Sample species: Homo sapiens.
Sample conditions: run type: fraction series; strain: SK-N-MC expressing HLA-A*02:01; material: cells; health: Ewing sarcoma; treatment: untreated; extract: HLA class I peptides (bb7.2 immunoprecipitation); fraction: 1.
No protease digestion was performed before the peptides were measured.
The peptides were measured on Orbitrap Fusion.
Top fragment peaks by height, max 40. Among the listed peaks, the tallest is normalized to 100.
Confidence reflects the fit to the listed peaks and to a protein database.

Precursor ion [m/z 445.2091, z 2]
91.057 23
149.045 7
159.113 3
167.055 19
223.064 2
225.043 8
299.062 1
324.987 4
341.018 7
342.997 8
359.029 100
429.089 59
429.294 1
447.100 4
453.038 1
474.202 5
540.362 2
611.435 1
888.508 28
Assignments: a2 159.113; y4 474.202
Peptide call: SVGTAPPNM(ox)
Match confidence: 0.60
Alternative assignments: another sequence or form, 0.40
Observed mass: 888.404 Da